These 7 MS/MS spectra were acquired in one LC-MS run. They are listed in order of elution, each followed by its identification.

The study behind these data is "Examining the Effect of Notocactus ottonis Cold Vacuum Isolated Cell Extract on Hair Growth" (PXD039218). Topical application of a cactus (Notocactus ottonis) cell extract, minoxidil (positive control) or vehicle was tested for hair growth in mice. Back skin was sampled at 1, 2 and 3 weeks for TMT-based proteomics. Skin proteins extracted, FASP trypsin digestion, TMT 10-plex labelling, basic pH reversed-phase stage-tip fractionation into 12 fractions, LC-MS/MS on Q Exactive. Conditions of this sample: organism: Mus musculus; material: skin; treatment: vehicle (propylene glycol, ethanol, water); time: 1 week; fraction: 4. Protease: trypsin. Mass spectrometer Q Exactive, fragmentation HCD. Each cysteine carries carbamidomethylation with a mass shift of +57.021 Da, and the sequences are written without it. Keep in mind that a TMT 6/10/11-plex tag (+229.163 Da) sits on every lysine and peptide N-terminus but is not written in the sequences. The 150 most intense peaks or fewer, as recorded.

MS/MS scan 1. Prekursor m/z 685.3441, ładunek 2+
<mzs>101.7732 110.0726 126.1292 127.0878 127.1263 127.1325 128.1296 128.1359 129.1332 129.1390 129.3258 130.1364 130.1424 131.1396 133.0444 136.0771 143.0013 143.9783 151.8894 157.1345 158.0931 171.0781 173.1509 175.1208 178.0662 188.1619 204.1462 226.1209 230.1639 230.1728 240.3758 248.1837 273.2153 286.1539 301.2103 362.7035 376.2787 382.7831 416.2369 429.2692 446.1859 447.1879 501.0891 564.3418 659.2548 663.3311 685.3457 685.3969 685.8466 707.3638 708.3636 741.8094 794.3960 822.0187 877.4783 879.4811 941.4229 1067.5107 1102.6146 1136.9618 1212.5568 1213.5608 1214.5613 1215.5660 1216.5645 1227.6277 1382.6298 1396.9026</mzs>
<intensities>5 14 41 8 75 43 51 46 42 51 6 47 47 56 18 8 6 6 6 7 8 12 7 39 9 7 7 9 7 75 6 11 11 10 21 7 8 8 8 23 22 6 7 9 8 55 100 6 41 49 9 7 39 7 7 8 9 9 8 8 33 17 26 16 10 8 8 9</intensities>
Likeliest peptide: AQYDSICQR
ID confidence: confident
Molecular formula: C54[13C]4H93N16[15N]O19S
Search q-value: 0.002
What each peak is:
- 126.1292: reporter ion
- 127.1263: reporter ion
- 127.1325: reporter ion
- 128.1296: reporter ion
- 128.1359: reporter ion
- 129.1332: reporter ion
- 129.1390: reporter ion
- 130.1364: reporter ion
- 130.1424: reporter ion
- 131.1396: reporter ion
- 133.0444: immonium C(cam)
- 136.0771: immonium Y
- 158.0931: y(1)-NH3+
- 175.1208: y(1)+
- 230.1728: tag ion
- 273.2153: a(1)+
- 286.1539: y(2)-NH3+
- 301.2103: b(1)+
- 429.2692: b(2)+
- 446.1859: y(3)-NH3+
- 447.1879: y(3)-NH3+ 13C
- 564.3418: a(3)+
- 663.3311: y(5)+
- 685.3457: parent++
- 685.8466: parent++ 13C
- 707.3638: b(4)+
- 708.3636: b(4)+ 13C
- 794.3960: b(5)+
- 941.4229: y(7)+
- 1067.5107: b(7)+

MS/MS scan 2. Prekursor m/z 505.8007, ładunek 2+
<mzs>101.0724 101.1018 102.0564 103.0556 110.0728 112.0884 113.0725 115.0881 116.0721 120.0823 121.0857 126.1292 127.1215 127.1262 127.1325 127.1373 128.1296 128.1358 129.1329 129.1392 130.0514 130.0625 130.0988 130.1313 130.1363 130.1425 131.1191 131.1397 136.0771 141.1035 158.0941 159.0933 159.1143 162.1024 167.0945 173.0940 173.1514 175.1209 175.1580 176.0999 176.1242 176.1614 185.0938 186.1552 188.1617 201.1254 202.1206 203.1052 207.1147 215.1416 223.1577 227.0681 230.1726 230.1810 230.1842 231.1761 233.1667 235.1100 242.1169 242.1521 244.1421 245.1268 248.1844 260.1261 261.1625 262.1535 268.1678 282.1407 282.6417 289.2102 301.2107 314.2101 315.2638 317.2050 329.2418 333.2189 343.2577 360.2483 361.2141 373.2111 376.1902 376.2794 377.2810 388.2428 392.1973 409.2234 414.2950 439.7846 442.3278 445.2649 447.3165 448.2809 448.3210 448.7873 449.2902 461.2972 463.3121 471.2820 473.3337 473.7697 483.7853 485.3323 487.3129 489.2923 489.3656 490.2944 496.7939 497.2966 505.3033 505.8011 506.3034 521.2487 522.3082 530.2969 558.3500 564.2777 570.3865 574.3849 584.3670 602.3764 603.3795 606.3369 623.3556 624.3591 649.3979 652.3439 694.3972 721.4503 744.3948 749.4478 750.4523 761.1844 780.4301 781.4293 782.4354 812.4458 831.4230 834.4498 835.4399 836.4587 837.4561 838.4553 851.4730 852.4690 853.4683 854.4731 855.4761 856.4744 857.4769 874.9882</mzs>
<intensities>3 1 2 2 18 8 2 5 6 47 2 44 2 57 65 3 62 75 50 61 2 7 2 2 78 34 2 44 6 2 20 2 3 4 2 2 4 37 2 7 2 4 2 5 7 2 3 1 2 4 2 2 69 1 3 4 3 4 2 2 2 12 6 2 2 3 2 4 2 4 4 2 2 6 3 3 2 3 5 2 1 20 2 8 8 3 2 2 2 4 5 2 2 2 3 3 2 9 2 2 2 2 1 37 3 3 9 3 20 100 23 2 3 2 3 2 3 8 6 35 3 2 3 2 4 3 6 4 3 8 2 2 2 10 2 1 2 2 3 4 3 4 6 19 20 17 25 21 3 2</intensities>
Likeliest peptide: SATLFSR
ID confidence: confident
Molecular formula: C42[13C]4H76N11[15N]O13
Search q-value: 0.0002
What each peak is:
- 112.0884: immonium R-NH3
- 120.0823: immonium F
- 121.0857: immonium F 13C
- 126.1292: reporter ion
- 127.1215: reporter ion
- 127.1262: reporter ion
- 127.1325: reporter ion
- 127.1373: reporter ion
- 128.1296: reporter ion
- 128.1358: reporter ion
- 129.1329: reporter ion
- 129.1392: reporter ion
- 130.1313: reporter ion
- 130.1363: reporter ion
- 130.1425: reporter ion
- 131.1397: reporter ion
- 158.0941: y(1)-NH3+
- 173.0940: int. AT
- 175.1209: y(1)+
- 176.1242: y(1)+ 13C
- 207.1147: int. FS-CO
- 215.1416: int. TL
- 230.1726: tag ion
- 231.1761: tag ion 13C
- 233.1667: int. LF-CO
- 235.1100: int. FS
- 244.1421: y(2)-H2O+
- 245.1268: y(2)-NH3+
- 261.1625: int. LF
- 262.1535: y(2)+
- 289.2102: a(1)+
- 317.2050: b(1)+
- 360.2483: a(2)+
- 388.2428: b(2)+
- 392.1973: y(3)-NH3+
- 409.2234: y(3)+
- 461.2972: a(3)+
- 471.2820: b(3)-H2O+
- 489.2923: b(3)+
- 490.2944: b(3)+ 13C
- 496.7939: parent-H2O++
- 497.2966: parent-H2O++ 13C
- 505.8011: parent++
- 506.3034: parent++ 13C
- 522.3082: y(4)+
- 574.3849: a(4)+
- 584.3670: b(4)-H2O+
- 602.3764: b(4)+
- 603.3795: b(4)+ 13C
- 623.3556: y(5)+
- 624.3591: y(5)+ 13C
- 694.3972: y(6)+
- 721.4503: a(5)+
- 749.4478: b(5)+
- 750.4523: b(5)+ 13C

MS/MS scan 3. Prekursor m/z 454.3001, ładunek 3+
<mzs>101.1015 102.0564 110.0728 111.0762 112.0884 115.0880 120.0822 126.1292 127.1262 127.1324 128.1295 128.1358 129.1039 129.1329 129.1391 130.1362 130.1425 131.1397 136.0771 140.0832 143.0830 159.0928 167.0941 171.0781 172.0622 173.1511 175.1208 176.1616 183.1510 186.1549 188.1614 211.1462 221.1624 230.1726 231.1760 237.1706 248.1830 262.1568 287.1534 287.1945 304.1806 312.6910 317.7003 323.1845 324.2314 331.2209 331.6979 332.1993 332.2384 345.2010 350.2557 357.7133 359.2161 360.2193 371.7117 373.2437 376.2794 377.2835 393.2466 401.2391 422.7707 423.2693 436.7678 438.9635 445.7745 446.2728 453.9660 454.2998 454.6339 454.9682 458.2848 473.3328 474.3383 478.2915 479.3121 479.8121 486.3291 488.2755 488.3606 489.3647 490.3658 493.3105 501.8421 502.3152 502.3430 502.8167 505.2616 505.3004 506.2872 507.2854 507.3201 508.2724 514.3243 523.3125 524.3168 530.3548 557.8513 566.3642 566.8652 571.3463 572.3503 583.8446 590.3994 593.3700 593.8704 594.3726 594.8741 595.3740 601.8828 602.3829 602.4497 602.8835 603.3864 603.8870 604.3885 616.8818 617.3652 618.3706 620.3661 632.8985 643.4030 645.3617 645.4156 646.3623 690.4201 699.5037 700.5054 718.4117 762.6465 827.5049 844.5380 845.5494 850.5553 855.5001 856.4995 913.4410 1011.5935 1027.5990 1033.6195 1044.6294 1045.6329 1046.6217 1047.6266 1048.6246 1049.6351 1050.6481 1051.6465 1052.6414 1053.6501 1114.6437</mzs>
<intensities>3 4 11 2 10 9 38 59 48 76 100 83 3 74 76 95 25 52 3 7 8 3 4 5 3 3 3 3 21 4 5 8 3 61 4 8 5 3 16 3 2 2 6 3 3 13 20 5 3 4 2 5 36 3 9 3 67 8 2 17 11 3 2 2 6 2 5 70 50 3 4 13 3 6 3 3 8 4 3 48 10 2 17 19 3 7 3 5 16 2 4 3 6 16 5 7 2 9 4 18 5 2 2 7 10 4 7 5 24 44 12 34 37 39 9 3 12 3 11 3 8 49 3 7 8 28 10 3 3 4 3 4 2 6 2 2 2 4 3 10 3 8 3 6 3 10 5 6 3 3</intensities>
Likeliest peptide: EFRPILK
ID confidence: confident
Molecular formula: C59[13C]8H111N13[15N]2O14
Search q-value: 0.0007
What each peak is:
- 102.0564: immonium E
- 112.0884: immonium R-NH3
- 120.0822: immonium F
- 126.1292: reporter ion
- 127.1262: reporter ion
- 127.1324: reporter ion
- 128.1295: reporter ion
- 128.1358: reporter ion
- 129.1329: reporter ion
- 129.1391: reporter ion
- 130.1362: reporter ion
- 130.1425: reporter ion
- 131.1397: reporter ion
- 230.1726: tag ion
- 231.1760: tag ion 13C
- 323.1845: b(3)-NH3++
- 324.2314: int. PIL
- 331.2209: a(1)+
- 331.6979: b(3)++
- 332.1993: b(3)++ 13C
- 350.2557: y(4)++
- 359.2161: b(1)+
- 360.2193: b(1)+ 13C
- 371.7117: b(4)-NH3++
- 376.2794: y(1)+
- 377.2835: y(1)+ 13C
- 436.7678: b(5)++
- 454.2998: parent+++
- 454.6339: parent+++ 13C
- 454.9682: parent+++ 13C2
- 478.2915: a(2)+
- 488.2755: b(2)-H2O+
- 489.3647: y(2)+
- 490.3658: y(2)+ 13C
- 493.3105: b(6)++
- 501.8421: y(6)++
- 502.3430: y(6)++ 13C
- 506.2872: b(2)+
- 602.4497: y(3)+
- 645.3617: b(3)-NH3+
- 646.3623: b(3)-NH3+ 13C
- 699.5037: y(4)+
- 700.5054: y(4)+ 13C
- 855.5001: b(5)-NH3+
- 856.4995: b(5)-NH3+ 13C

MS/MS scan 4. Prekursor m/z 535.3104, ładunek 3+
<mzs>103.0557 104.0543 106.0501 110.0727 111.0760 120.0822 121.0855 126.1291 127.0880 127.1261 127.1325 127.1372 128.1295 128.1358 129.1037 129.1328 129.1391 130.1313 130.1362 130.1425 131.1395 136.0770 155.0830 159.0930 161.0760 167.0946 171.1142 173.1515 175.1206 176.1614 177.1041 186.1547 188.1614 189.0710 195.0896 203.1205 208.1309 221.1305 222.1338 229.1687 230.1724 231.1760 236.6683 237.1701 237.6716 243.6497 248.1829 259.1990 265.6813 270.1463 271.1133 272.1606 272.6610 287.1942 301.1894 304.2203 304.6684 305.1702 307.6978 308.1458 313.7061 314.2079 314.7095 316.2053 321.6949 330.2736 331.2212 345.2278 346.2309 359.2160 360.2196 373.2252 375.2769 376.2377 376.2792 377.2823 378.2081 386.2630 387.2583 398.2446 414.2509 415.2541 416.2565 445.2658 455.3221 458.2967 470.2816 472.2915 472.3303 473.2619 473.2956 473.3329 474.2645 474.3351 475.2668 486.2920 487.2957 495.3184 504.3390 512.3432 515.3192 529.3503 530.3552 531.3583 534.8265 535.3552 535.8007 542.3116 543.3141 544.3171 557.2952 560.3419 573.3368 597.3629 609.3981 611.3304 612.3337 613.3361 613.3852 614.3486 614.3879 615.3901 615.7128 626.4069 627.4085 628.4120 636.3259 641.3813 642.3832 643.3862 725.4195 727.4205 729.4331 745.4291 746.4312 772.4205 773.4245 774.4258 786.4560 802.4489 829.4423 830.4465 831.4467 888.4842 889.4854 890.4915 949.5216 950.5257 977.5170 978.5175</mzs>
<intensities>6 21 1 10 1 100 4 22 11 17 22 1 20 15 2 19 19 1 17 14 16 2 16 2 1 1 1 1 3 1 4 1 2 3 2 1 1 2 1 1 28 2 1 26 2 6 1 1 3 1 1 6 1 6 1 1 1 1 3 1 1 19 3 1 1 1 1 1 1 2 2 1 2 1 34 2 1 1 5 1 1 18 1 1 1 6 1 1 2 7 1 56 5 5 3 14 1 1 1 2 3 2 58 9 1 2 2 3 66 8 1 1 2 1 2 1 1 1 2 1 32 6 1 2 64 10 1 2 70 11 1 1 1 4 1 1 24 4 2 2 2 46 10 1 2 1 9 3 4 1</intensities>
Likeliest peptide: GQAGVMGFPGPK
ID confidence: confident
Molecular formula: C67[13C]8H120N16[15N]2O18S
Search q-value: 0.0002
What each peak is:
- 104.0543: immonium M
- 120.0822: immonium F
- 121.0855: immonium F 13C
- 126.1291: reporter ion
- 127.0880: int. PG-CO
- 127.1261: reporter ion
- 127.1325: reporter ion
- 127.1372: reporter ion
- 128.1295: reporter ion
- 128.1358: reporter ion
- 129.1328: reporter ion
- 129.1391: reporter ion
- 130.1313: reporter ion
- 130.1362: reporter ion
- 130.1425: reporter ion
- 131.1395: reporter ion
- 155.0830: int. PG
- 161.0760: int. MG-CO
- 189.0710: int. MG
- 230.1724: tag ion
- 231.1760: tag ion 13C
- 237.1701: y(2)++
- 237.6716: y(2)++ 13C
- 259.1990: a(1)+
- 265.6813: y(3)++
- 287.1942: b(1)+
- 314.2079: y(4)++
- 314.7095: y(4)++ 13C
- 376.2792: y(1)+
- 377.2823: y(1)+ 13C
- 387.2583: a(2)+
- 415.2541: b(2)+
- 416.2565: b(2)+ 13C
- 455.3221: y(2)-H2O+
- 458.2967: a(3)+
- 473.2619: y(7)-NH3++
- 473.3329: y(2)+
- 474.3351: y(2)+ 13C
- 486.2920: b(3)+
- 487.2957: b(3)+ 13C
- 512.3432: y(3)-H2O+
- 515.3192: a(4)+
- 530.3552: y(3)+
- 531.3583: y(3)+ 13C
- 543.3141: b(4)+
- 544.3171: b(4)+ 13C
- 609.3981: y(4)-H2O+
- 614.3879: a(5)+
- 615.3901: a(5)+ 13C
- 627.4085: y(4)+
- 628.4120: y(4)+ 13C
- 642.3832: b(5)+
- 643.3862: b(5)+ 13C
- 745.4291: a(6)+
- 746.4312: a(6)+ 13C
- 773.4245: b(6)+
- 774.4258: b(6)+ 13C
- 802.4489: a(7)+
- 830.4465: b(7)+
- 831.4467: b(7)+ 13C
- 949.5216: a(8)+
- 950.5257: a(8)+ 13C
- 977.5170: b(8)+
- 978.5175: b(8)+ 13C

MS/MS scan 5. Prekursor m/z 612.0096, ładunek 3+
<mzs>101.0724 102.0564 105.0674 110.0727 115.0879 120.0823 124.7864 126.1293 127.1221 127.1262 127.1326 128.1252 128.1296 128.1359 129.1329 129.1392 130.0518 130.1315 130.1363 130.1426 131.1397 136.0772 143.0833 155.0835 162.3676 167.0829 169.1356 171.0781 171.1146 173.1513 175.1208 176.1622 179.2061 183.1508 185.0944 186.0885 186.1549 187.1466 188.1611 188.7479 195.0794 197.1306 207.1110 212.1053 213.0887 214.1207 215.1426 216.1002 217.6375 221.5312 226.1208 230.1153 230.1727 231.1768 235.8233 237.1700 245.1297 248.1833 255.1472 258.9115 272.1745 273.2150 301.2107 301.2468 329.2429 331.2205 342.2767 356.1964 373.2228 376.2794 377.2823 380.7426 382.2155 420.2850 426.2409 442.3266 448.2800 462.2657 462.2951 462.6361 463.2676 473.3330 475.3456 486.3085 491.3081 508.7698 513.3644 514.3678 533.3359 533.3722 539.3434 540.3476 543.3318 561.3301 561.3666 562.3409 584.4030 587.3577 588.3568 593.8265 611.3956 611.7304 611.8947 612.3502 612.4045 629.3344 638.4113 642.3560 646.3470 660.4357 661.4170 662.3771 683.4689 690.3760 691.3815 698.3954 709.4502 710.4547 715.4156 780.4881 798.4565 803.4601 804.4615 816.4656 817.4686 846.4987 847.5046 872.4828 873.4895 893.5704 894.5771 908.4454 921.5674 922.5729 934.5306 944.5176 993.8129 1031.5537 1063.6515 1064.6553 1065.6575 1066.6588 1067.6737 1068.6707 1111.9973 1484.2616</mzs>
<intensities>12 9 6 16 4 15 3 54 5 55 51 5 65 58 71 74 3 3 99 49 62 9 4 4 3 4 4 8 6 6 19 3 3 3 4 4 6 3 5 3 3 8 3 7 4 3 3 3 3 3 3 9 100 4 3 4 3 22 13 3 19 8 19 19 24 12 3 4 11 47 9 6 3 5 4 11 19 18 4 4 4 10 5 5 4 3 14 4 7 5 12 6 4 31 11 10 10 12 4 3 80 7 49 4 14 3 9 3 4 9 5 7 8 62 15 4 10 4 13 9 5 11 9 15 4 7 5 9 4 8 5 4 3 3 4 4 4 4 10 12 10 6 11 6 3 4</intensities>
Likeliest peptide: TMVELSQTQTLTPR
ID confidence: confident
Molecular formula: C75[13C]4H137N20[15N]O26S
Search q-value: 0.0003
What each peak is:
- 101.0724: immonium Q
- 102.0564: immonium E
- 126.1293: reporter ion
- 127.1221: reporter ion
- 127.1262: reporter ion
- 127.1326: reporter ion
- 128.1252: reporter ion
- 128.1296: reporter ion
- 128.1359: reporter ion
- 129.1329: reporter ion
- 129.1392: reporter ion
- 130.1315: reporter ion
- 130.1363: reporter ion
- 130.1426: reporter ion
- 131.1397: reporter ion
- 175.1208: y(1)+
- 230.1727: tag ion
- 231.1768: tag ion 13C
- 255.1472: y(2)-NH3+
- 272.1745: y(2)+
- 331.2205: b(1)+
- 356.1964: y(3)-NH3+
- 373.2228: y(3)+
- 462.2657: b(2)+
- 463.2676: b(2)+ 13C
- 486.3085: y(4)+
- 533.3359: a(3)+
- 561.3301: b(3)+
- 587.3577: y(5)+
- 588.3568: y(5)+ 13C
- 662.3771: a(4)+
- 690.3760: b(4)+
- 691.3815: b(4)+ 13C
- 698.3954: y(6)-NH3+
- 715.4156: y(6)+
- 798.4565: y(7)-H2O+
- 803.4601: b(5)+
- 804.4615: b(5)+ 13C
- 816.4656: y(7)+
- 817.4686: y(7)+ 13C
- 872.4828: b(6)-H2O+
- 873.4895: b(6)-H2O+ 13C
- 944.5176: y(8)+
- 1031.5537: y(9)+
Looks chimeric with: VLAAVYK [z=2] - y(1)+ 376.2794, b(2)+ 442.3266, b(3)+ 513.3644, y(2)+ 539.3434, b(4)+ 584.4030, y(3)+ 638.4113, b(5)+ 683.4689, y(4)+ 709.4502, y(5)+ 780.4881, y(6)+ 893.5704

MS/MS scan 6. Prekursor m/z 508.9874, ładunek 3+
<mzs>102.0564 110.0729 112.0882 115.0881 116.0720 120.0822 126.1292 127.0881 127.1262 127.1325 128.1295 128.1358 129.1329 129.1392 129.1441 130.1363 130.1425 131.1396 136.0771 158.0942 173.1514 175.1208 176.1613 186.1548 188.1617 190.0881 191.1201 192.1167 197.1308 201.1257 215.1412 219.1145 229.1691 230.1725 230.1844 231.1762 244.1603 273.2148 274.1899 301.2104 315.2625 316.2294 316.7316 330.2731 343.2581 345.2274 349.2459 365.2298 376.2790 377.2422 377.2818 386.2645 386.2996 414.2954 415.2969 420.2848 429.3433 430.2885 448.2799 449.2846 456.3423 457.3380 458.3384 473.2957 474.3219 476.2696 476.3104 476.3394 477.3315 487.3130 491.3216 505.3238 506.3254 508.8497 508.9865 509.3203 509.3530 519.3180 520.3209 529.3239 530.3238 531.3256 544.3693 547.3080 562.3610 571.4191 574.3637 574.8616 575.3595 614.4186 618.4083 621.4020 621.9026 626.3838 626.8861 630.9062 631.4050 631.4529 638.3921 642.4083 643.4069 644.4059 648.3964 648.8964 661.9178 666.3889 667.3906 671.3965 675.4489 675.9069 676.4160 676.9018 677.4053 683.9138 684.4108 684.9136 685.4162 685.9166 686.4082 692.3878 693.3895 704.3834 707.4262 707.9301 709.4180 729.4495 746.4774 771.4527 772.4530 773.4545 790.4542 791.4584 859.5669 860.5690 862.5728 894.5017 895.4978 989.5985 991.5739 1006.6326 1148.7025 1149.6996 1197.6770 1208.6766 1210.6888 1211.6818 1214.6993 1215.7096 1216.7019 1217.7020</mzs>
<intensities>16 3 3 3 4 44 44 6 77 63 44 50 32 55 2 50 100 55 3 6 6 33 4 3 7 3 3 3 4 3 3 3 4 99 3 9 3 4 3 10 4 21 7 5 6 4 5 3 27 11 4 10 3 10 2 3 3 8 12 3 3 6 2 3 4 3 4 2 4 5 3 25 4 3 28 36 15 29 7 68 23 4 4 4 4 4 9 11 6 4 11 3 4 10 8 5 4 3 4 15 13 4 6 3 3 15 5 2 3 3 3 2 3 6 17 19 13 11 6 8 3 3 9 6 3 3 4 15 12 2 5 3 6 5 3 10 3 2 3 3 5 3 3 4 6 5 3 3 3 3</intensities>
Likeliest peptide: FAAFIDKVR
ID confidence: confident
Molecular formula: C67[13C]8H119N15[15N]2O16
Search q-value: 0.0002
What each peak is:
- 112.0882: immonium R-NH3
- 120.0822: immonium F
- 126.1292: reporter ion
- 127.1262: reporter ion
- 127.1325: reporter ion
- 128.1295: reporter ion
- 128.1358: reporter ion
- 129.1329: reporter ion
- 129.1392: reporter ion
- 129.1441: reporter ion
- 130.1363: reporter ion
- 130.1425: reporter ion
- 131.1396: reporter ion
- 158.0942: y(1)-NH3+
- 175.1208: y(1)+
- 230.1725: tag ion
- 231.1762: tag ion 13C
- 274.1899: y(2)+
- 316.2294: y(3)++
- 316.7316: y(3)++ 13C
- 349.2459: a(1)+
- 365.2298: y(4)-NH3++
- 377.2422: b(1)+
- 420.2848: a(2)+
- 430.2885: y(5)++
- 448.2799: b(2)+
- 449.2846: b(2)+ 13C
- 491.3216: a(3)+
- 508.9865: parent+++
- 509.3203: parent+++ 13C
- 519.3180: b(3)+
- 520.3209: b(3)+ 13C
- 574.8616: y(8)++
- 575.3595: y(8)++ 13C
- 614.4186: y(3)-NH3+
- 626.3838: b(7)++
- 626.8861: b(7)++ 13C
- 631.4529: y(3)+
- 638.3921: a(4)+
- 666.3889: b(4)+
- 667.3906: b(4)+ 13C
- 729.4495: y(4)-NH3+
- 746.4774: y(4)+
- 859.5669: y(5)+
- 860.5690: y(5)+ 13C
- 894.5017: b(6)+
- 895.4978: b(6)+ 13C
- 989.5985: y(6)-NH3+
- 1006.6326: y(6)+
- 1148.7025: y(8)+
- 1149.6996: y(8)+ 13C
Looks chimeric with: ALDLELKGDIEK [z=4] - y(1)+ 376.2790, b(2)+ 414.2954, y(2)+ 505.3238, b(3)+ 529.3239, y(3)+ 618.4083, b(4)+ 642.4083, b(5)+ 771.4527, y(5)+ 790.4542

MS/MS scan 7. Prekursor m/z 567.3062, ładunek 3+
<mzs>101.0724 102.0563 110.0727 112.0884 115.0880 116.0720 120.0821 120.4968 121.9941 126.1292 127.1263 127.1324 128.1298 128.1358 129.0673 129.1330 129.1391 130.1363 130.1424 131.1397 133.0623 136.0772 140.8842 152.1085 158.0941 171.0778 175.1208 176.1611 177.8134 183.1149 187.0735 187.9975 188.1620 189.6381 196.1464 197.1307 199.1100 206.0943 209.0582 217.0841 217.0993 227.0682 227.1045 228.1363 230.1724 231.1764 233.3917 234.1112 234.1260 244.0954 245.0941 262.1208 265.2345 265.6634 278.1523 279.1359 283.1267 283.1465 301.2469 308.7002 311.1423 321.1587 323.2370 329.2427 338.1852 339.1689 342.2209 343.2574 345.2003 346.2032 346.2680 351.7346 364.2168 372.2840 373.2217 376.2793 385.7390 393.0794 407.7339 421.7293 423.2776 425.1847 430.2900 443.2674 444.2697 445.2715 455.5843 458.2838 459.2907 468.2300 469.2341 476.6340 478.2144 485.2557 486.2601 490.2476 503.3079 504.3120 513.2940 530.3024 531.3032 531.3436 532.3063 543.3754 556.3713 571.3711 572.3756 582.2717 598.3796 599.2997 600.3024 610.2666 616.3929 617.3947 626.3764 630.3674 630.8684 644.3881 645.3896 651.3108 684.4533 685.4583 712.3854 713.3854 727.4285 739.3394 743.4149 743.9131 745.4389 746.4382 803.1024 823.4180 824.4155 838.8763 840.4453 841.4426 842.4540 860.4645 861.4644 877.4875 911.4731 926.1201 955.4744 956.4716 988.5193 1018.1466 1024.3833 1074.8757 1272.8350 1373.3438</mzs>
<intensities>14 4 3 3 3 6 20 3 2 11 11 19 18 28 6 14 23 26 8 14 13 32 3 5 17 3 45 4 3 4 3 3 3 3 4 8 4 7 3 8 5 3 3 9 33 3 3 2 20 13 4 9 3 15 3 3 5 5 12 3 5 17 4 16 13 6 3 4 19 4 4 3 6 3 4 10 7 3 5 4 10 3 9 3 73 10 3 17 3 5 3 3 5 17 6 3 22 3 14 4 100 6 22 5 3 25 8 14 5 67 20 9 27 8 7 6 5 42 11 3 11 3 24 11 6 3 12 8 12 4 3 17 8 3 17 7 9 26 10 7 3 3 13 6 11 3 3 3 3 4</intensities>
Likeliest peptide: VDSLTDQINFYR
ID confidence: confident
Molecular formula: C73[13C]4H119N18[15N]O24
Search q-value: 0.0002
What each peak is:
- 101.0724: immonium Q
- 112.0884: immonium R-NH3
- 120.0821: immonium F
- 126.1292: reporter ion
- 127.1263: reporter ion
- 127.1324: reporter ion
- 128.1298: reporter ion
- 128.1358: reporter ion
- 129.1330: reporter ion
- 129.1391: reporter ion
- 130.1363: reporter ion
- 130.1424: reporter ion
- 131.1397: reporter ion
- 136.0772: immonium Y
- 158.0941: y(1)-NH3+
- 175.1208: y(1)+
- 217.0841: int. TD
- 228.1363: int. IN
- 230.1724: tag ion
- 231.1764: tag ion 13C
- 234.1260: int. NF-CO
- 244.0954: int. DQ
- 262.1208: int. NF
- 283.1465: int. FY-CO
- 301.2469: a(1)+
- 311.1423: int. FY
- 321.1587: y(2)-NH3+
- 329.2427: b(1)+
- 338.1852: y(2)+
- 425.1847: int. NFY
- 444.2697: b(2)+
- 445.2715: b(2)+ 13C
- 468.2300: y(3)-NH3+
- 469.2341: y(3)-NH3+ 13C
- 485.2557: y(3)+
- 486.2601: y(3)+ 13C
- 503.3079: a(3)+
- 504.3120: a(3)+ 13C
- 513.2940: b(3)-H2O+
- 531.3032: b(3)+
- 532.3063: b(3)+ 13C
- 582.2717: y(4)-NH3+
- 599.2997: y(4)+
- 600.3024: y(4)+ 13C
- 616.3929: a(4)+
- 617.3947: a(4)+ 13C
- 626.3764: b(4)-H2O+
- 644.3881: b(4)+
- 645.3896: b(4)+ 13C
- 712.3854: y(5)+
- 713.3854: y(5)+ 13C
- 727.4285: b(5)-H2O+
- 745.4389: b(5)+
- 746.4382: b(5)+ 13C
- 823.4180: y(6)-NH3+
- 824.4155: y(6)-NH3+ 13C
- 840.4453: y(6)+
- 841.4426: y(6)+ 13C
- 842.4540: b(6)-H2O+
- 860.4645: b(6)+
- 861.4644: b(6)+ 13C
- 955.4744: y(7)+
- 956.4716: y(7)+ 13C
- 988.5193: b(7)+